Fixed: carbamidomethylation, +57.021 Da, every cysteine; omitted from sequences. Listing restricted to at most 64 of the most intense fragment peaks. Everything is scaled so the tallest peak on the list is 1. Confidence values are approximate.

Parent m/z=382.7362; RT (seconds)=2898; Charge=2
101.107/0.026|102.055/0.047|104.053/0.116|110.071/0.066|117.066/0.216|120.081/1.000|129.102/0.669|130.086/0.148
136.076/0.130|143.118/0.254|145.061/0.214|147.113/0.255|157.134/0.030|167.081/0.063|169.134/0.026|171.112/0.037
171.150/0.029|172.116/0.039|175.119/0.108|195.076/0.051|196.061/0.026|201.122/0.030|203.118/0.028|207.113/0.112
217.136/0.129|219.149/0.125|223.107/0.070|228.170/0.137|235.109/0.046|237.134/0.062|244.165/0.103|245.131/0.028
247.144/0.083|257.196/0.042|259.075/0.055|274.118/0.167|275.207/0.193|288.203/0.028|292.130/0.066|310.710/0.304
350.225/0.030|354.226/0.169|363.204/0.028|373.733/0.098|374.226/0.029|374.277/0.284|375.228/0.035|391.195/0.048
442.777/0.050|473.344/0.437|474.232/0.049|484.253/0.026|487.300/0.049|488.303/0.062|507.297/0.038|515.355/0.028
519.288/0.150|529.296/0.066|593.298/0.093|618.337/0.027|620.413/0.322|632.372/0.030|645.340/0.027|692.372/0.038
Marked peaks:
120.08: Imm-F
129.10: y(1)-H2O
473.34: y(4)
620.41: y(5)
310.71: y(5)(2+)
374.28: y(3)
147.11: y(1)
117.07: a(2)
145.06: b(2)
275.21: y(2)
354.23: y(6)(2+)
274.12: b(3)-H2O
130.09: y(1)-NH3
228.17: int(VK)
219.15: int(FV-CO)
207.11: int(SF-CO)
373.73: precursor-H2O(2+)
247.14: int(FV)
292.13: b(3)
391.20: b(4)
235.11: int(SF)
257.20: y(2)-H2O
374.23: precursor-NH3(2+)
363.20: a(4)
101.11: Imm-K
Shortlist:
1. GSFVVKK, 99%
Modifications: none | Molecular formula: C36H61N9O9 | Error: -1.8 ppm | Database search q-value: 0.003 | Cleavage: one end was not made by the enzyme | Order taken from the database: none

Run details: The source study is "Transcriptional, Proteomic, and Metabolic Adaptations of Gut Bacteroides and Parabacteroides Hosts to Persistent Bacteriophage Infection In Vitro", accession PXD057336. The digestion used trypsin. The instrument was Orbitrap Exploris 480, and the fragmentation method was HCD.